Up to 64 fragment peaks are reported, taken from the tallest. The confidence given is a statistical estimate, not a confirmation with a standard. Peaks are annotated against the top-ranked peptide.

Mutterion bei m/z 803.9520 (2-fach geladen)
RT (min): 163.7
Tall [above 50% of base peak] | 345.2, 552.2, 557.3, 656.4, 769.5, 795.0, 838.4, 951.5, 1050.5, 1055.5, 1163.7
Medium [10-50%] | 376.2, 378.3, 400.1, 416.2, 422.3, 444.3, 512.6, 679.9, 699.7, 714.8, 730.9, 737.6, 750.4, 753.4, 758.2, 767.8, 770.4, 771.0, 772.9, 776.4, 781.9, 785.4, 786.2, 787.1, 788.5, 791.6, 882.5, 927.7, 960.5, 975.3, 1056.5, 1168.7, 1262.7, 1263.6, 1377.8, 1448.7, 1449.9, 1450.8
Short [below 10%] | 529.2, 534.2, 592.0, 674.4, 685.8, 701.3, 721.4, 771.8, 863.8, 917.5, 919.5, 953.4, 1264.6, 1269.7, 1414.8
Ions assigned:
552.2,y4
838.4,y7
951.5,y8
1050.5,y9
1163.7,y10
1262.7,y11
345.2,b1
444.3,b2
557.3,b3
656.4,b4
769.5,b5
1055.5,b8
1168.7,b9
1269.7,b10
422.3,y3-NH3
1414.8,b11-H2O
416.2,a2
795.0,precursor-H2O^2+
770.4,b5 M+1
1056.5,b8 M+1
1263.6,y11 M+1
Possible sequences:
#1 (tmt)-DVIVIGNDITYR, 99%
Chemical formula: C69[13C]4H120N17[15N]O22
Calculated mass: 1605.8929 Da
Backbone bonds with an ion: 8 of 11
Species: Rattus norvegicus
Stretches of unproven order: G6-D8, Y11-R12

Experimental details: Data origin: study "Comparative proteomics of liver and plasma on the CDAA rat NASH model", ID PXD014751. The sample was taken from Rattus norvegicus. The protein sample was treated with trypsin for digestion. Recorded with CID fragmentation (instrument: Orbitrap Fusion Lumos). Low-resolution MS/MS; allow 0.5 m/z on fragment masses.